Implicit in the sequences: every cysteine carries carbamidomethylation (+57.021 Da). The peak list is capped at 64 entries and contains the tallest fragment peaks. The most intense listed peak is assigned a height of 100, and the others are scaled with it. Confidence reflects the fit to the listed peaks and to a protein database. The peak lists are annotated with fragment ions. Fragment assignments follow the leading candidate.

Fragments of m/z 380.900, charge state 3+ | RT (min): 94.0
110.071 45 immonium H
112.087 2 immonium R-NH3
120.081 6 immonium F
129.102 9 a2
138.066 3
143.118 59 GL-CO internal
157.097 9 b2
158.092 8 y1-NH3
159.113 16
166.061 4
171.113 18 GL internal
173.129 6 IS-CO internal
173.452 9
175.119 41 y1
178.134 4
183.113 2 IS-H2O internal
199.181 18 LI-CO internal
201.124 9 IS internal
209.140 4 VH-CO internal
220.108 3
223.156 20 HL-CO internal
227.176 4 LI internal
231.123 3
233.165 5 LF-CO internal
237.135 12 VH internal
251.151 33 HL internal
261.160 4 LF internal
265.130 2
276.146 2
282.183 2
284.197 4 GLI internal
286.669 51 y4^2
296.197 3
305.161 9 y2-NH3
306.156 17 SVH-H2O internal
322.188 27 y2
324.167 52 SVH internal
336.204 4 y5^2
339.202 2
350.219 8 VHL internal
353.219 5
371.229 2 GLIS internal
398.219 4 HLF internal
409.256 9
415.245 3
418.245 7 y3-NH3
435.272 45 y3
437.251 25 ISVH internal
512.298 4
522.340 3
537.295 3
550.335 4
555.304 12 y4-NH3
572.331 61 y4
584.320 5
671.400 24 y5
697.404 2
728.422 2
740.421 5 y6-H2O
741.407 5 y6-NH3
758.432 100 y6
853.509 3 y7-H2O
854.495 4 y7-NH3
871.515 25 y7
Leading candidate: VGLISVHLFR - 99%
Chemical formula: C54H89N15O12 | Backbone bonds with an ion: 8 of 9

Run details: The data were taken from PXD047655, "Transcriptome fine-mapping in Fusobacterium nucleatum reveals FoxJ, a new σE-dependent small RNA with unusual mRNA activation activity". The sample derives from Fusobacterium nucleatum subsp. nucleatum ATCC 23726. Conditions of this sample: strain: ATCC 23726; material: cells; genome: NZ_CP028109.1. Digestion: trypsin. Fragmentation by HCD; spectra measured on Orbitrap Fusion.